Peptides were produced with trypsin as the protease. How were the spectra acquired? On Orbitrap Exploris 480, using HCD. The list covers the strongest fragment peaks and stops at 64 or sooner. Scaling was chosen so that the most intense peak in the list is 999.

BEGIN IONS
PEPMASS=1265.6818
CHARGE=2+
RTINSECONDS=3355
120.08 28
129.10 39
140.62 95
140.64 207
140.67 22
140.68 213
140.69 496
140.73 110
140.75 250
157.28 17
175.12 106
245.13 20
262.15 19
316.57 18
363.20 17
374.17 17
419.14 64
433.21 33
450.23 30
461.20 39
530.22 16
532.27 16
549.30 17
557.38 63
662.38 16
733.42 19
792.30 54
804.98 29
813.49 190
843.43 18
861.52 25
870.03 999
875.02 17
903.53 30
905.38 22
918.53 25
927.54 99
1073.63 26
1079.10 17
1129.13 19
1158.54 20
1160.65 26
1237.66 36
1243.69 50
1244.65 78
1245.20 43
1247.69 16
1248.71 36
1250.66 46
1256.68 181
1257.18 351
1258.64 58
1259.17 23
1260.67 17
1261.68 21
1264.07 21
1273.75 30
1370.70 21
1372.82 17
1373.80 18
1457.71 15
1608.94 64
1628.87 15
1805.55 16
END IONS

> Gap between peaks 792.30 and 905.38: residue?
Gap: 113.08 | Match: leucine or isoleucine (L/I) | Residue mass: 113.08

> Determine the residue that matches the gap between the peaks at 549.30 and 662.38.
The peaks are 113.08 apart, matching leucine or isoleucine (L/I) with residue mass 113.08.

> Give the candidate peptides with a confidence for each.
[Gln->pyro-Glu]-QYVSSEDIPRVLSGLGIAIVSTSR
Reliability: 99%

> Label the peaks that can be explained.
175.12 = y1 | 262.15 = y2 | 363.20 = y3 | 450.23 = y4 | 549.30 = y5 | 662.38 = y6 | 733.42 = y7 | 903.53 = y9 | 1073.63 = y11 | 1160.65 = y12 | 1273.75 = y13 | 1372.82 = y14 | 813.49 = y16++ | 870.03 = y17++ | 927.54 = y18++ | 1079.10 = y21++ | 374.17 = b3 | 461.20 = b4 | 792.30 = b7 | 905.38 = b8 | 1158.54 = b10 | 1370.70 = b12 | 1457.71 = b13 | 245.13 = y2-NH3 | 433.21 = y4-NH3 | 532.27 = y5-NH3 | 1608.94 = y16-NH3 | 804.98 = y16-NH3++ | 861.52 = y17-NH3++ | 918.53 = y18-H2O++ | 530.22 = b5-H2O | 1256.68 = prec-H2O++ | 1257.18 = prec-NH3++ | 419.14 = int(SSED)

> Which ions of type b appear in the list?
b3, b4, b7, b8, b10, b12 and b13.

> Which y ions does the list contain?
y1, y2, y3, y4, y5, y6, y7, y9, y11, y12, y13, y14, y16, y17, y18 and y21.

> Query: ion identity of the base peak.
Ion y17++ is the peak at m/z 870.03: the last 17 residues (IPRVLSGLGIAIVSTSR), charge 2+.

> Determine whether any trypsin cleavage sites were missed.
The number of missed sites is 1: after R10.